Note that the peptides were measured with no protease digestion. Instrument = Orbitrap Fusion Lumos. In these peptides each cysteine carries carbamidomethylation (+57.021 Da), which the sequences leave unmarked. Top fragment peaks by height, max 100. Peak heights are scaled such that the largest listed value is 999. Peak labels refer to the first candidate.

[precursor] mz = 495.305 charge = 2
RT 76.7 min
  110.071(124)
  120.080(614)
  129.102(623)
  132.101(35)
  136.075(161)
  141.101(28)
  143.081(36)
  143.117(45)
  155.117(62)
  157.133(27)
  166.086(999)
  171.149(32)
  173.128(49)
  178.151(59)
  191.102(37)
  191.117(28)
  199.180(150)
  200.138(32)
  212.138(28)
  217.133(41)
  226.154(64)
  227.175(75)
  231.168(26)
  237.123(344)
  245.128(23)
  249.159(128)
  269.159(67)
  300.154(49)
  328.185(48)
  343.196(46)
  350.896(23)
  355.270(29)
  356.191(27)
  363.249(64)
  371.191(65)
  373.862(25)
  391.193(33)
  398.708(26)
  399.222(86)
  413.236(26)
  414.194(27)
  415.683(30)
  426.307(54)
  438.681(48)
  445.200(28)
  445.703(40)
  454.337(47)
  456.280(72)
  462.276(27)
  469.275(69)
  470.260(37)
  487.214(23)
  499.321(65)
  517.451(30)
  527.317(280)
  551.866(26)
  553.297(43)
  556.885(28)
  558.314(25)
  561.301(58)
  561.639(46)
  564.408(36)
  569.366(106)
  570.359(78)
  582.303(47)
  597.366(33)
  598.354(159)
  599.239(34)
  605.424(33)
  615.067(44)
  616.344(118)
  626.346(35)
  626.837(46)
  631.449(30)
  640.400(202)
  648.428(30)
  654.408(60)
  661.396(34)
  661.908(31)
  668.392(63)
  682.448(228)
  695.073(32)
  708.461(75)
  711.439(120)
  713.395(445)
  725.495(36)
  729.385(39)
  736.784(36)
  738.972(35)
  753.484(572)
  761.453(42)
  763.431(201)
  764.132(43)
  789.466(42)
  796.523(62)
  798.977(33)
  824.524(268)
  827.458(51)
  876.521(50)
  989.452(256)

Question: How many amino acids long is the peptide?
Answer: 9 residues long.

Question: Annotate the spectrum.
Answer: imm F 120.080 | y1 166.086 | a2 199.180 | b2 227.175 | y2 237.123 | internal DLA 300.154 | internal VDL 328.185 | internal KVD 343.196 | b3 355.270 | internal DLAA 371.191 | internal VDLA 399.222 | b4 454.337 | internal LKVD 456.280 | b5 569.366 | b6 682.448 | a7 725.495 | b7 753.484 | y7 763.431 | a8 796.523 | b8 824.524 | y8 876.521

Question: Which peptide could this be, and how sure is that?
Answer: LLKVDLAAF
Confidence: 0.99
Close rivals: none close